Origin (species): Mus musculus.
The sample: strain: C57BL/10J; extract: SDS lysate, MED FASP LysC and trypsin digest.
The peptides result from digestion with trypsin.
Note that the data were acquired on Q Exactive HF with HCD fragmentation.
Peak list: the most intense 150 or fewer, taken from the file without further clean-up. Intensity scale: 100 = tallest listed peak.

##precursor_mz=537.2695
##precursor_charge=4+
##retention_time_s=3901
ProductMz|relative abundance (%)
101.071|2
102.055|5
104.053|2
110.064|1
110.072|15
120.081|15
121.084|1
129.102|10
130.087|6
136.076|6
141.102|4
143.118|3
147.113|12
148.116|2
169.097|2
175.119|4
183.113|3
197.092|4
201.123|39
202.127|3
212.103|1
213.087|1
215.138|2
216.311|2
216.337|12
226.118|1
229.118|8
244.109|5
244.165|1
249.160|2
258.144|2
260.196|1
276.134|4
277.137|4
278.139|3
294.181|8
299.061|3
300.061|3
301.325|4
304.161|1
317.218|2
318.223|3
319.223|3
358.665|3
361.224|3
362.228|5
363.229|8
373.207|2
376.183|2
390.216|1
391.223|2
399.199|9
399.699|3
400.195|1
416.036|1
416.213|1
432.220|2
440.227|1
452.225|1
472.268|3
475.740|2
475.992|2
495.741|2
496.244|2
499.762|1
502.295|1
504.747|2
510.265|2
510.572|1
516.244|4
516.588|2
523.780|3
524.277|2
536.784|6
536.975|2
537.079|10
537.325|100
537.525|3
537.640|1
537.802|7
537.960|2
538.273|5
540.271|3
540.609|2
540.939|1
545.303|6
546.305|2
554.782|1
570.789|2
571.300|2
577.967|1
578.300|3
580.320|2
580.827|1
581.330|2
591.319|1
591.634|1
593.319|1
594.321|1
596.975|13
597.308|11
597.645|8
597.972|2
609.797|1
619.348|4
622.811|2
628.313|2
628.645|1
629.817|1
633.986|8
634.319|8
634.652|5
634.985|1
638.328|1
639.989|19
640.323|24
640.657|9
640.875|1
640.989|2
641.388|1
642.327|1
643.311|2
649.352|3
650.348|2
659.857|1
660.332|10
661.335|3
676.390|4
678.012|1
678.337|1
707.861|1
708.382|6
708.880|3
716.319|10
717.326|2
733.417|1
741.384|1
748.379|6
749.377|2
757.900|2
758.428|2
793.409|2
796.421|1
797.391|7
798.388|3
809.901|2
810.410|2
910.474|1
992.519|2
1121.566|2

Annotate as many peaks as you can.
101.071 is imm(Q); 102.055 is imm(E); 110.072 is imm(H); 175.119 is y1; 201.123 is a2; 202.127 is a2 iso1; 229.118 is b2; 304.161 is y2; 399.199 is y6++; 399.699 is y6++ iso1; 432.220 is y3; 540.271 is y13+++; 540.609 is y13+++ iso1; 540.939 is y13+++ iso2; 545.303 is y4; 546.305 is y4 iso1; 577.967 is y14+++; 578.300 is y14+++ iso1; 596.975 is y15+++; 597.308 is y15+++ iso1; 597.645 is y15+++ iso2; 609.797 is b11-H2O++; 639.989 is y16+++; 640.323 is y16+++ iso1; 640.657 is y16+++ iso2; 640.989 is y16+++ iso3; 642.327 is y5-H2O; 643.311 is y5-NH3; 660.332 is y5; 661.335 is y5 iso1; 741.384 is y12++; 797.391 is y6; 798.388 is y6 iso1; 809.901 is y13++; 810.410 is y13++ iso1; 910.474 is y7

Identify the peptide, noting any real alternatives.
- DLEGLHRAEQSLHDLQER (secure, 99%)

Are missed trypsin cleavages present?
The count is 1, after R7.